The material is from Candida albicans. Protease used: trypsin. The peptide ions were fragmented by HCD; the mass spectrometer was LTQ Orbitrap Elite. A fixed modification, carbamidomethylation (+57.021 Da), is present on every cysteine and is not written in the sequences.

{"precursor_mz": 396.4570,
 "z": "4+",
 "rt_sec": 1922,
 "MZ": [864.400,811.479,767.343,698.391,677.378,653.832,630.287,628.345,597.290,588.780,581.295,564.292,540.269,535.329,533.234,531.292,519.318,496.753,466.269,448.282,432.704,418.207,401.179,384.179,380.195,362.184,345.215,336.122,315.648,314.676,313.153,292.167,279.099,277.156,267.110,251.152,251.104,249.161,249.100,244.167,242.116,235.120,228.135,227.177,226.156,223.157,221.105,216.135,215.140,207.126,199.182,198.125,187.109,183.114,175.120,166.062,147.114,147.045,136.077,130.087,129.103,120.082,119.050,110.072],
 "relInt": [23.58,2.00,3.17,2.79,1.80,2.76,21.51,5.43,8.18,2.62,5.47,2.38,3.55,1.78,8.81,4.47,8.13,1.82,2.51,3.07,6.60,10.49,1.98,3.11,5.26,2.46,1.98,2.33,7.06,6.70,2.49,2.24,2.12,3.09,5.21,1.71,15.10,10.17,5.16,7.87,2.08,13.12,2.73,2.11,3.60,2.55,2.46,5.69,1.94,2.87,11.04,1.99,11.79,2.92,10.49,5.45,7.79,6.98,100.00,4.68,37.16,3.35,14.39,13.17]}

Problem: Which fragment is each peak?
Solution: 175.120 (y1 +R); 418.207 (y3 +QD); 533.234 (y4 +D); 630.287 (y5 +P); 315.648 (y5++); 767.343 (y6 +H); 384.179 (y6++); 864.400 (y7 +P); 432.704 (y7++); 496.753 (y8++ +K); 540.269 (y9++ +S); 597.290 (y10++ +N); 653.832 (y11++ +L); 277.156 (b2 +YL); 401.179 (y3-NH3); 588.780 (y10-NH3++); 249.161 (a2); 198.125 (internal SK-H2O); 199.182 (internal LL-CO); 207.126 (internal PH-CO); 216.135 (internal SK); 226.156 (internal KP); 227.177 (internal LL); 228.135 (internal LN); 235.120 (internal PH); 110.072 (imm. H); 136.077 (imm. Y)

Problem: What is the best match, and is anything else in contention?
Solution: YLLNSKPHPDQDR [0.99]

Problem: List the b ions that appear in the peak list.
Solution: b2.

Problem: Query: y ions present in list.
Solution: y1, y3, y4, y5, y6, y7, y8, y9, y10 and y11.